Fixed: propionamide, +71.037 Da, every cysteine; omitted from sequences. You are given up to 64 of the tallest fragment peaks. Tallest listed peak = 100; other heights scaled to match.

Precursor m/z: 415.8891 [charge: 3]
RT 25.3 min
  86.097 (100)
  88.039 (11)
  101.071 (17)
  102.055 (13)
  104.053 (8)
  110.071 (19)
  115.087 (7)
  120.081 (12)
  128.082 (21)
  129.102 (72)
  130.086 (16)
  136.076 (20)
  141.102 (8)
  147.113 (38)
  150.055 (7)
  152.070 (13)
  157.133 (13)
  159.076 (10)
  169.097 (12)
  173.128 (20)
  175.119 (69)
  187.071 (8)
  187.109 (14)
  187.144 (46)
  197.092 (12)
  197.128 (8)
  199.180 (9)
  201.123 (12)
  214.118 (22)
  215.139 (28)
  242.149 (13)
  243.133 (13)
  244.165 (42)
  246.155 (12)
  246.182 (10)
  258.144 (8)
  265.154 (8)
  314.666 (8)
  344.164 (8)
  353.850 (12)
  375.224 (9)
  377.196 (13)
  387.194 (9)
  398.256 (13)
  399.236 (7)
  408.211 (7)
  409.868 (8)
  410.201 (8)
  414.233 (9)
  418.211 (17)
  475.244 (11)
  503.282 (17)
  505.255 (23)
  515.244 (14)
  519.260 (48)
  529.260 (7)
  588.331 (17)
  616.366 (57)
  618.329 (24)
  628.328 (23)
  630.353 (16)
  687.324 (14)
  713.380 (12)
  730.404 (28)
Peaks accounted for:
y1 +K: 147.113
y2 +P: 244.165
y3 +C: 418.211
y4 +T: 519.260
y5 +V: 618.329
b4: 414.233
b6 +VD: 628.328
b6²⁺: 314.666
y1-H2O: 129.102
y1-NH3: 130.086
b3-H2O²⁺: 141.102
Imm-L/I: 86.097
Imm-D: 88.039
Proposed peptide: IKGDVDVTCPK (0.99)
Modified residues: only the fixed ones
Molecular formula: C53H92N14O18S
Calculated mass: 1244.6435 Da
Mass error: +1.6 ppm
Explained intensity: 34%
Backbone bonds with an ion: 6 of 10
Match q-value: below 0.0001
Protein: AHNAK nucleoprotein (AHNAK, A0A3Q1NE82)
Protein positions: 2645-2655
Observed mass: 1244.645 Da

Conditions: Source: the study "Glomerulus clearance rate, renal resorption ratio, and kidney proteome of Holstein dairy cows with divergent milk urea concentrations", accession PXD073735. Origin (species): Bos taurus. The enzyme used for digestion was trypsin. Data were collected on Q Exactive HF.